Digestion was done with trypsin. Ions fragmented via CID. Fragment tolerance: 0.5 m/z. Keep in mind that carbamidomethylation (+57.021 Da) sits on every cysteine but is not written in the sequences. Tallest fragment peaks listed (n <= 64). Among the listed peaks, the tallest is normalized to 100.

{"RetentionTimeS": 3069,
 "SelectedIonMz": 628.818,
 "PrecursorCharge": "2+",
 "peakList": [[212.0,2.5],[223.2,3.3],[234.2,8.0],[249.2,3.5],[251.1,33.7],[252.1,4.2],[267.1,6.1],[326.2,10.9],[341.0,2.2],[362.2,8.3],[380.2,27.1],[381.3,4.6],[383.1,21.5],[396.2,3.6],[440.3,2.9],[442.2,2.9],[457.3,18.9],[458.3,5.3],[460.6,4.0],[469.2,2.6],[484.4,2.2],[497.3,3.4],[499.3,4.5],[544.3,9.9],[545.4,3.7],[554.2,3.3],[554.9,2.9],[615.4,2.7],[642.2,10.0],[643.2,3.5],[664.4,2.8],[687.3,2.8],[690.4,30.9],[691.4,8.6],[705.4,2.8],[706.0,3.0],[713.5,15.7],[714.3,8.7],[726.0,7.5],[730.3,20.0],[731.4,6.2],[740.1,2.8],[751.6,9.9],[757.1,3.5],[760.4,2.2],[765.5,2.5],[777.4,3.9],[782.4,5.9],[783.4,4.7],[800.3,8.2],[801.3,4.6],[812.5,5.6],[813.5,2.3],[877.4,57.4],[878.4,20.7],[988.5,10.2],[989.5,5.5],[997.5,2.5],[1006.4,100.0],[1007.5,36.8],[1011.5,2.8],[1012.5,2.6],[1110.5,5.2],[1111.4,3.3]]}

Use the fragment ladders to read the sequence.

Precursor neutral mass is 1255.621 Da (m/z 628.818, charge state 2+).

Series: y; read from: C-terminus; start: water plus a proton (19.018):
y(n) 457.3: +438.3 = residues left unassigned
y(n) 544.3: +87.0 = S
y(n) 615.4: +71.1 = A
y(n) 730.3: +114.9 = D
y(n) 877.4: +147.1 = F
y(n) 1006.4: +129.0 = E
Beyond the last y ion, up to the whole peptide (MH+): 250.2 = a gap that fits H + L/I, or S + Y (order open)

b series, read from the N-terminus, beginning at a proton (1.007):
b2 251.1: +250.1 = a gap that fits H + L/I, or S + Y (order open)
b3 380.2: +129.1 = E
b5 642.2: +262.0 = a gap that fits D + F, or D + M(+15.99), or M + M, or V + Y (order open)
b6 713.5: +71.3 = A
b7 800.3: +86.8 = S
b9 1011.5: +211.2 = a gap that fits N + P (order open)
b10 1110.5: +99.0 = V
Gap from the last b ion to MH+ - H2O: 128.1 = K/Q

Result: <gap 250.1>EFDAS<gap 211.2>V(K/Q), incomplete where a mass is shown.

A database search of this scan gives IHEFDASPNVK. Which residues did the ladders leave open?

The gap of 250.1 is IH, calculated 250.143.
The gap of 211.2 is PN, calculated 211.096.
Peptide mass: 1255.620 Da (calculated).

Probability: 0.99
What each peak is: 457.3 = y4, 544.3 = y5 +S, 615.4 = y6 +A, 730.3 = y7 +D, 877.4 = y8 +F, 1006.4 = y9 +E, 251.1 = b2 +IH, 380.2 = b3 +E, 642.2 = b5 +FD, 713.5 = b6 +A, 800.3 = b7 +S, 1011.5 = b9 +PN, 1110.5 = b10 +V, 988.5 = y9-18, 362.2 = b3-18, 782.4 = b7-18, 223.2 = a2, 499.3 = a4, 381.3 = b3 iso1, 458.3 = y4 iso1, 545.4 = y5 iso1, 643.2 = b5 iso1, 714.3 = b6 iso1, 731.4 = y7 iso1, 801.3 = b7 iso1, 878.4 = y8 iso1, 1007.5 = y9 iso1, 1111.4 = b10 iso1